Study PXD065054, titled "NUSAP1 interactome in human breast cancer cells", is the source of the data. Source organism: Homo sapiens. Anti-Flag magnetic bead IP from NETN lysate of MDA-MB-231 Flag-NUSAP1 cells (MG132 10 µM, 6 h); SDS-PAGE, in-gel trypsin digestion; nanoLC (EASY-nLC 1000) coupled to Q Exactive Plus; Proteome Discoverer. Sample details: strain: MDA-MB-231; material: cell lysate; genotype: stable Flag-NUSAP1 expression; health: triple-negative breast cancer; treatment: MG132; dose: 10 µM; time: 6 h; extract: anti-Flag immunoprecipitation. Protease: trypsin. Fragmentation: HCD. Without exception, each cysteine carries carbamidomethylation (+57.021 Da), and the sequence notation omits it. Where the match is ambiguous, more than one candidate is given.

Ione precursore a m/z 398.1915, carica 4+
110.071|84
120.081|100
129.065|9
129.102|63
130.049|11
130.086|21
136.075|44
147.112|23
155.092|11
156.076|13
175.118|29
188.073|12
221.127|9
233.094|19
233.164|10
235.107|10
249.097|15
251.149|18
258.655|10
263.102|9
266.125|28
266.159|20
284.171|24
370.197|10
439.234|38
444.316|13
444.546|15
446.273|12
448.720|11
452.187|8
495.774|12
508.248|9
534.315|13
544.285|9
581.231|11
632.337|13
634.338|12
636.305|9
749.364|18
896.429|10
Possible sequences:
1. HQEGEIFDTEKEK | very strong
Modifications: none
Monoisotopic mass: 1588.7369 Da
Mass error: -0.0 ppm
Share of listed intensity explained: 52%
Backbone bonds with an ion: 7 of 12
From protein: Large ribosomal subunit protein eL6 (RPL6, Q02878)
Residues: 227-239
Taxon: Homo sapiens
Observed mass: 1588.737 Da
Matched peaks:
y(1)	147.112
y(5)	634.338
y(6)	749.364
y(7)	896.429
y(7)++	448.720
b(2)	266.125
b(4)	452.187
b(5)	581.231
y(1)-H2O	129.102
y(1)-NH3	130.086
b(2)-NH3	249.097
internal-FD-CO	235.107
internal-FD	263.102
imm(H)	110.071
imm(F)	120.081